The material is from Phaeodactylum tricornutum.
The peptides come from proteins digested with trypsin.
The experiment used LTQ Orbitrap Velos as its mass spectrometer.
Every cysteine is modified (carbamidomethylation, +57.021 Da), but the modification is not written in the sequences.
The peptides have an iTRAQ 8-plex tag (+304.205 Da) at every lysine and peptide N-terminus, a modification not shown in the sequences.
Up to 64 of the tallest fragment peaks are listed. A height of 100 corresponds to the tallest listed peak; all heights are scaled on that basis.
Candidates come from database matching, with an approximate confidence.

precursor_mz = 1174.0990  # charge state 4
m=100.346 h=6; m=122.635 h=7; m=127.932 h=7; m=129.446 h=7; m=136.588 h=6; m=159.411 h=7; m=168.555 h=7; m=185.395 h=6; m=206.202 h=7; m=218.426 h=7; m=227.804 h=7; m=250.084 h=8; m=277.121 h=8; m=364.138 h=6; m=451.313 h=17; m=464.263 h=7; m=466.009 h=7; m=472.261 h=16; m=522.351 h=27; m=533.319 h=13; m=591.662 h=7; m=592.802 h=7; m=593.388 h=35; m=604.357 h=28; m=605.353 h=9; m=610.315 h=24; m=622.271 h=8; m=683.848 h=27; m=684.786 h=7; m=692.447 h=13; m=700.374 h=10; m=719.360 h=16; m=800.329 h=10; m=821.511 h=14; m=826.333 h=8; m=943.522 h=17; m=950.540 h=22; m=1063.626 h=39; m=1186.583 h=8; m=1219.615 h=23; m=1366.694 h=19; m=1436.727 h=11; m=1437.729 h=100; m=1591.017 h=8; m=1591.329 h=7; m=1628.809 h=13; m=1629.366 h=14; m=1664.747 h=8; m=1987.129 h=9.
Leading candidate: EVAPNQFEFAPLYGTNTTQIDQNIM[Oxidation]VM[Oxidation]QIIEEVAAK - 0.90
Theoretical neutral mass: 4692.3917 Da
Error: -5.3 ppm
Explained intensity: 54%
Cleavages seen: 13 of 35
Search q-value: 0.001
Protein's organism: Phaeodactylum tricornutum
Annotation: 451.313 = y1; 522.351 = y2; 533.319 = b2; 593.388 = y3; 604.357 = b3; 692.447 = y4; 821.511 = y5; 943.522 = b6; 950.540 = y6; 1063.626 = y7; 1219.615 = b8; 1366.694 = b9; 1437.729 = b10; 1628.809 = y26++